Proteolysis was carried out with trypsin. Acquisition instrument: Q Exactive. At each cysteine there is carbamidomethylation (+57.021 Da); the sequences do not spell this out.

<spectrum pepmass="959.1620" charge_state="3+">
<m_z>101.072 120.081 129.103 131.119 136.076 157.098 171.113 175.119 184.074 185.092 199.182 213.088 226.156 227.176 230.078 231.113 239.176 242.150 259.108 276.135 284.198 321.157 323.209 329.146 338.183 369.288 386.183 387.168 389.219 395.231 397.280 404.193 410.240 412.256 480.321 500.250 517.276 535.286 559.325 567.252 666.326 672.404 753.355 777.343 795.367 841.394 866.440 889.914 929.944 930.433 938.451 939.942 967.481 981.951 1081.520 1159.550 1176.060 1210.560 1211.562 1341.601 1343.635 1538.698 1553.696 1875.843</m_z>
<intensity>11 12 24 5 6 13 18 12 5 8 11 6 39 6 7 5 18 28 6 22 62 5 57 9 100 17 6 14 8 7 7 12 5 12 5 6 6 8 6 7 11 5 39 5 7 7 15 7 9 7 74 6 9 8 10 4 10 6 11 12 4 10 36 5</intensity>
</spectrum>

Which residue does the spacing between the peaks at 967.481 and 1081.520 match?
The peaks are 114.039 apart, matching asparagine (N) with residue mass 114.043.

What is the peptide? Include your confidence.
IGLIQFQLSPPKPDMENTISVNDYR, very strong, 99%

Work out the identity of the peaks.
338.18	y2+
938.45	y16++
284.20	b3+
323.21	int(PPK)
226.16	int(PK)
753.36	y6+
1553.70	y13+
242.15	int(IQ)
276.14	int(QF)
171.11	b2+
369.29	a4+
866.44	y7+
157.10	int(SP-CO)
175.12	y1+
1341.60	y11+
404.19	int(QFQ)
120.08	immonium F
412.26	int(GLIQ)
199.18	int(LI-CO)
666.33	y5+
101.07	immonium Q
1081.52	y9+
1176.06	y20++
929.94	y16-NH3++
967.48	y8+
329.15	int(VND)
185.09	int(SP)
981.95	y17++
535.29	int(PPKPD)
389.22	int(IQF)
841.39	y14++
230.08	int(ND)
397.28	b4+
395.23	int(LSPP)
567.25	y4+
889.91	y15++
1210.56	y10+
136.08	immonium Y
517.28	int(IQFQ)
213.09	int(PD)
227.18	int(LI)
410.24	int(SPPK)
777.34	y13++
321.16	y2-NH3+
672.40	b6+

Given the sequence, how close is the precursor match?
The error is +1.9 ppm relative to the theoretical m/z of 959.1601.